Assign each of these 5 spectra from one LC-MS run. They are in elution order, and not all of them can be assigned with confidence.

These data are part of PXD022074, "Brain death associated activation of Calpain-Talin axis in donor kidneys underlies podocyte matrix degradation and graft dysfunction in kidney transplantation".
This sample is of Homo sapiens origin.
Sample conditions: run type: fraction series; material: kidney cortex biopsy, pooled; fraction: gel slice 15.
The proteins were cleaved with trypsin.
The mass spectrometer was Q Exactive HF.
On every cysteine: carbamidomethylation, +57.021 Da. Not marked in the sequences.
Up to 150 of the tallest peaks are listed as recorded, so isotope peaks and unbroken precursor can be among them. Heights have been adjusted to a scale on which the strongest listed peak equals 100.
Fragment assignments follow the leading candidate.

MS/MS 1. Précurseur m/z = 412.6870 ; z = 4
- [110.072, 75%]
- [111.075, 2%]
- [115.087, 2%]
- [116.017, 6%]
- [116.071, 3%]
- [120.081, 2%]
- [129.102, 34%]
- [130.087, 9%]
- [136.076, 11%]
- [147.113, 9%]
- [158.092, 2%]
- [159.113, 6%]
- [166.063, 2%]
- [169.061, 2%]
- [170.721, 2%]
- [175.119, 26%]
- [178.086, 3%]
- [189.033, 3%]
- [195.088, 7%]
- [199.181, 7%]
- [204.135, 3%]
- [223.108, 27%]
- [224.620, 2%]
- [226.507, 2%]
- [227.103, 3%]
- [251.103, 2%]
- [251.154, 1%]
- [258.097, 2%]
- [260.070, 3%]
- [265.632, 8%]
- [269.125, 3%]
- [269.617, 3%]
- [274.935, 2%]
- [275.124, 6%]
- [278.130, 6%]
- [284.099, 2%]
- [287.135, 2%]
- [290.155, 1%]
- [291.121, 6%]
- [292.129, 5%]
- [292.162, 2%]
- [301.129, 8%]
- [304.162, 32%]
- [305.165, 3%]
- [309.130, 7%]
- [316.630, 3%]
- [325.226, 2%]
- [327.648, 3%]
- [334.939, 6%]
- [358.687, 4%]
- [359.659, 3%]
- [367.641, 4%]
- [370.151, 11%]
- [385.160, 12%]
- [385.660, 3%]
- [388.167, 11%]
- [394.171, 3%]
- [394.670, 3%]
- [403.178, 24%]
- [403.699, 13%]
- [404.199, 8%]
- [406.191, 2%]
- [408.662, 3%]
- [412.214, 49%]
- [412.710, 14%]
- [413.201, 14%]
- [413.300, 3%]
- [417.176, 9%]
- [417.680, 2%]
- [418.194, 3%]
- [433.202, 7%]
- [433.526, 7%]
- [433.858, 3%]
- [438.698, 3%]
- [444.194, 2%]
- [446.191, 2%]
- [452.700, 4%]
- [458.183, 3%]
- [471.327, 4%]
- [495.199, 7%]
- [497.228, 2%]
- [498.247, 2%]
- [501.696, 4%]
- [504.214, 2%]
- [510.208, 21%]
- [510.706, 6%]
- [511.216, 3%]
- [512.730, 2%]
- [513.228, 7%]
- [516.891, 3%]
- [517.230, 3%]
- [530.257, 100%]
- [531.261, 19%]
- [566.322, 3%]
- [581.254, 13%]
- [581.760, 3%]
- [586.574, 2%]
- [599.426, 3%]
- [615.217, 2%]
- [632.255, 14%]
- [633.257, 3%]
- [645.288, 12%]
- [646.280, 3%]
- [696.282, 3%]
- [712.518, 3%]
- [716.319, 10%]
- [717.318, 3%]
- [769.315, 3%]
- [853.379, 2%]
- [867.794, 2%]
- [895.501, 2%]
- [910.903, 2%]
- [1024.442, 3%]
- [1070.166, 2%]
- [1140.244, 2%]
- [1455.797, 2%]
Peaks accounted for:
- y1, 175.12
- y2, 304.16
- y3, 433.20
- y4, 530.26
- y4^2, 265.63
- y5, 645.29
- y6, 716.32
- y7, 853.38
- y9, 1024.44
- y9^2, 512.73
- y10^2, 581.25
- y11^3, 433.53
- y13^3, 516.89
- y1-17, 158.09
- y2-17, 287.14
- y4-17, 513.23
- y9-17^2, 504.21
- a2, 159.11
- internal HG, 195.09
- internal SY-28, 223.11
- internal PE, 227.10
- internal SY, 251.10
- internal HH, 275.12
- internal YH, 301.13
- internal HGN, 309.13
- internal HHGN, 446.19
- immonium H, 110.07
- immonium Y, 136.08
- immonium H 13C, 111.08
- y2 13C, 305.17
- y11^3 13C, 433.86
- y13^3 13C, 517.23
- y4 13C, 531.26
- y10^2 13C, 581.76
- y6 13C, 717.32
Interpretation: VSYHHGNHADPEER
Est. probability: 0.99
Alternative assignments: none
Backbone bonds with an ion: 11 of 13 | Protein's organism: Homo sapiens

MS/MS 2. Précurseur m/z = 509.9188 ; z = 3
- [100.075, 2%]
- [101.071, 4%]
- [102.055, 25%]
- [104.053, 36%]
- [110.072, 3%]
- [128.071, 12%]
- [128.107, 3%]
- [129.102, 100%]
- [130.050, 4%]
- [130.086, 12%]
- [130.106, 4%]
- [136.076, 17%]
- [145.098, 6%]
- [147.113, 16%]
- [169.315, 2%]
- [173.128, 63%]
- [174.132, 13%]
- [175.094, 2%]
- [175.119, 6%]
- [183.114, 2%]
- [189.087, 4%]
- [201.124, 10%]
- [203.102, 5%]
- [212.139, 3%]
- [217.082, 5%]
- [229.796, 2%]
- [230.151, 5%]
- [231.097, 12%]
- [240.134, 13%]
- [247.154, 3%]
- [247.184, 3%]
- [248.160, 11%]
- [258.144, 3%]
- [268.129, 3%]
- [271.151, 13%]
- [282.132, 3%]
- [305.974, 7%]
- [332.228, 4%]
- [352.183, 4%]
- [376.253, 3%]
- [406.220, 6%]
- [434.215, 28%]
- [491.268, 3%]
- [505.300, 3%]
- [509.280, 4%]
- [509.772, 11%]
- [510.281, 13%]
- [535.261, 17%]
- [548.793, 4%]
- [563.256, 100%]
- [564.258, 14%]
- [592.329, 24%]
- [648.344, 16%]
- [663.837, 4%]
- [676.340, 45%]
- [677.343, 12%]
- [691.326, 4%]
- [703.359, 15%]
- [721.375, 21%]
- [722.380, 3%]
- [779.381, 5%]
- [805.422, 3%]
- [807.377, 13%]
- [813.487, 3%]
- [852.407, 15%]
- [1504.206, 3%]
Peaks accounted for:
- y1, 147.11
- y2, 248.16
- y3, 376.25
- y4, 505.30
- y5, 592.33
- y6, 721.38
- y7, 852.41
- b2, 271.15
- b3, 434.22
- b4, 563.26
- b4^2, 282.13
- b5, 676.34
- b6, 807.38
- b11^2, 691.33
- y1-18, 129.10
- y1-17, 130.09
- y2-18, 230.15
- y6-18, 703.36
- y6-18^2, 352.18
- a3, 406.22
- a4, 535.26
- a5, 648.34
- a6, 779.38
- internal ES-28, 189.09
- internal ES, 217.08
- internal EK-18, 240.13
- internal EK, 258.14
- immonium E, 102.06
- immonium M, 104.05
- immonium Y, 136.08
- y1-18 13C, 130.11
- b4 13C, 564.26
- b5 13C, 677.34
- y6 13C, 722.38
Interpretation: RNYELMESEKTK
Est. probability: 0.99
Alternative assignments: none
Backbone bonds with an ion: 10 of 11 | Protein's organism: Homo sapiens

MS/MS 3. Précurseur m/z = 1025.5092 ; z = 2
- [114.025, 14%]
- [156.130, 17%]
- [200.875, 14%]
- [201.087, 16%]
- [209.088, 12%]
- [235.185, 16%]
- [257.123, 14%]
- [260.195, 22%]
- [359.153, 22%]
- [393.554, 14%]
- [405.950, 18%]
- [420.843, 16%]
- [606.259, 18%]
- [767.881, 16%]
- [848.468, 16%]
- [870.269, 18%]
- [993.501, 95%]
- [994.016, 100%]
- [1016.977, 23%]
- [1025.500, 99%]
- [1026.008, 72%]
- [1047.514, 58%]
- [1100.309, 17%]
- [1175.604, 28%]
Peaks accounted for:
- y2, 260.20
- y9, 1047.51
- y10, 1175.60
- b4, 359.15
- precursor-17^2, 1016.98
Interpretation: GTAELM(ox)QQKEATTEQQLK
Est. probability: 0.60
Alternative assignments: none

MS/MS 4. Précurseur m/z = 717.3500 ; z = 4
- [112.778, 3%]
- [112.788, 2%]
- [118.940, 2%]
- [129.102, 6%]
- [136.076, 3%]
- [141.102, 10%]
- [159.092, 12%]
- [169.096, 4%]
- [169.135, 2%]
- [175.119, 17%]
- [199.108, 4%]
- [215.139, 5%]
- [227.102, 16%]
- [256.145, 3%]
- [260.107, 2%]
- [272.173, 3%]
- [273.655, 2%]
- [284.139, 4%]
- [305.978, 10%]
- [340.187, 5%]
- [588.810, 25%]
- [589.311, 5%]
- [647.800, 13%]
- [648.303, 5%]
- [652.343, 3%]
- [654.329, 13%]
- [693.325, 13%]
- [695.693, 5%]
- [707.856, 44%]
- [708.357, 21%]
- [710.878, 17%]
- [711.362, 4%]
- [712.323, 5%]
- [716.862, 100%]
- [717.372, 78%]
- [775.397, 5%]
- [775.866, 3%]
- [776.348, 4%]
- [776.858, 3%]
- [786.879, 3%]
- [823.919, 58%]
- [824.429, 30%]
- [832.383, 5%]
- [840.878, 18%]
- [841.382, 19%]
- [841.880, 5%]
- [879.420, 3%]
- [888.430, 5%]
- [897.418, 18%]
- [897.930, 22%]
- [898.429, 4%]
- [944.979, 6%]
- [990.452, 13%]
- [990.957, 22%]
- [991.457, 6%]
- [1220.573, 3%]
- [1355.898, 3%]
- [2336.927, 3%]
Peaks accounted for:
- y1, 175.12
- y10^2, 588.81
- y11^2, 654.33
- y12^2, 710.88
- y13^2, 775.40
- y14^2, 823.92
- y15^2, 888.43
- y16^2, 944.98
- b2, 260.11
- b10, 1220.57
- y15-18^2, 879.42
- internal LEP, 340.19
- immonium Y, 136.08
- y10^2 13C, 589.31
Interpretation: VCKDM(ox)NLTLEPEIMPAATDNRYIR
Est. probability: 0.90
Alternative assignments: none
Backbone bonds with an ion: 9 of 23 | Protein's organism: Homo sapiens

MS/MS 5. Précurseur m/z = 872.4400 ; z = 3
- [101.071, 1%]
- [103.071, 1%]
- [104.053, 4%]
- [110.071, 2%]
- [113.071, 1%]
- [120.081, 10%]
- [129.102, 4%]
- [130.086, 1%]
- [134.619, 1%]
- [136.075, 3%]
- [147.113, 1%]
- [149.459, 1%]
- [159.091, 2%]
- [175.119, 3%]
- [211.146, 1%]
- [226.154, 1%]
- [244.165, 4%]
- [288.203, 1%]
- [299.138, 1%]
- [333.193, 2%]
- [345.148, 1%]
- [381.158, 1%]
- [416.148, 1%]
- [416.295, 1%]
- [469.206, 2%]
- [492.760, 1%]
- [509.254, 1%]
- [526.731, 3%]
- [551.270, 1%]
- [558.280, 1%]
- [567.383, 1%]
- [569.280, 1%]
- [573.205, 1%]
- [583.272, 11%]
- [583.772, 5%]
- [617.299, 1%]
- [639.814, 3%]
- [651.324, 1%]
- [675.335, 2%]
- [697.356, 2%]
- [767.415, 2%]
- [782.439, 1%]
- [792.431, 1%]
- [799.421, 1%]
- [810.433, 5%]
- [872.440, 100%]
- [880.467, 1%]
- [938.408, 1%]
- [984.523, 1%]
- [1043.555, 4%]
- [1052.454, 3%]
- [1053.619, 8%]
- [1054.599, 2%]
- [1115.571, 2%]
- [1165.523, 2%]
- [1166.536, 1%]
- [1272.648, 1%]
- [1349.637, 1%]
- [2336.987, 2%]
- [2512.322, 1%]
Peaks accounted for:
- y1, 147.11
- y2, 333.19
- y6, 767.42
- y8, 1043.56
- y11, 1272.65
- b8, 799.42
- b10, 984.52
- b10^2, 492.76
- b11, 1115.57
- b11^2, 558.28
- y1-18, 129.10
- y1-17, 130.09
- precursor^3, 872.44
- immonium Q, 101.07
- immonium M, 104.05
- immonium F, 120.08
- immonium Y, 136.08
- immonium W, 159.09
Interpretation: TGKGQVIDANMVEGTAYLSSFLWK
Est. probability: 0.90
Alternative assignments: none
Backbone bonds with an ion: 8 of 23 | Protein's organism: Homo sapiens